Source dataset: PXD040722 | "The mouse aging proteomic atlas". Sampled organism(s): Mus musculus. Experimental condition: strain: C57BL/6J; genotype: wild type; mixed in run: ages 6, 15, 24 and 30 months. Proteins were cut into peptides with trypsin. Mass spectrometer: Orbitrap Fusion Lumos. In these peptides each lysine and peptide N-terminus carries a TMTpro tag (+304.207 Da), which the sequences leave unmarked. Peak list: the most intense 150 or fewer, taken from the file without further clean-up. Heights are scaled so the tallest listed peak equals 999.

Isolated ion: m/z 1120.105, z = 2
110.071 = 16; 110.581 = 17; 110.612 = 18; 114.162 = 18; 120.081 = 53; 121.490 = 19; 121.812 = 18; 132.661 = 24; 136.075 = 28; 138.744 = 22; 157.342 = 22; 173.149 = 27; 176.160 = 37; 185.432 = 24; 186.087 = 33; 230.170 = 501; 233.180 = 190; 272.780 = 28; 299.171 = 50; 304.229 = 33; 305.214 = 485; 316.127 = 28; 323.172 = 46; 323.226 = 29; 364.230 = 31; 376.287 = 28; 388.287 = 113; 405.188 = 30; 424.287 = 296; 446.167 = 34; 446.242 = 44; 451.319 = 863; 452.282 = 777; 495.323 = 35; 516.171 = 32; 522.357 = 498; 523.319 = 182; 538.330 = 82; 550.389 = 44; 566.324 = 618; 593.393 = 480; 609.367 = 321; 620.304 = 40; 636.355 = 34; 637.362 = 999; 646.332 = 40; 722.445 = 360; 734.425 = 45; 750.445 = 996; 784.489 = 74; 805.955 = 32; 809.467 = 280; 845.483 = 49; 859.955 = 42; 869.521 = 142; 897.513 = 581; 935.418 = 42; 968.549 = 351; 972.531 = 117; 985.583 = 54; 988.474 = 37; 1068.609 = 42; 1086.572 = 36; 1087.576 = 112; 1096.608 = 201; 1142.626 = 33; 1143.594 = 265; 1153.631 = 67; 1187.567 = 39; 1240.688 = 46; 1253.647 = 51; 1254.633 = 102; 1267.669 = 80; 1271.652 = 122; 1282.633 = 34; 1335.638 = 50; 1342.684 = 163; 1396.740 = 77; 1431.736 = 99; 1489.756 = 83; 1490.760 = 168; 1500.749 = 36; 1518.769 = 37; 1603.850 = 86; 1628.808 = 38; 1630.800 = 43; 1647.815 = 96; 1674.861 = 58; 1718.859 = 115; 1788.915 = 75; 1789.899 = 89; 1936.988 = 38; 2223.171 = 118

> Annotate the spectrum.
y1 (451.319); y2 (522.357); y3 (593.393); y5 (809.467); y6 (972.531); y7 (1086.572); y8 (1143.594); y9 (1271.652); y10 (1342.684); y11 (1489.756); b1 (452.282); b2 (566.324); b3 (637.362); b4 (750.445); b5 (897.513); b6 (968.549); b7 (1096.608); b8 (1153.631); b9 (1267.669); y9-H2O (1253.647); y9-NH3 (1254.633); b11-NH3 (1500.749); b12-H2O (1628.808); a1 (424.287); a2 (538.330); a3 (609.367); a5 (869.521); a7 (1068.609); NA internal (186.087); NAL internal (299.171); NALF internal (446.242); immonium F (120.081); immonium Y (136.075); tag ion (305.214)

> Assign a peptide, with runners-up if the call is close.
FNALFAQGNYSEAAK
Assignment confidence: 0.99

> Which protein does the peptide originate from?
Clathrin heavy chain 1 (Cltc, Q68FD5), residues 368 to 382 (shared; other genes: 1).

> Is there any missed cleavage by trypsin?
It has none.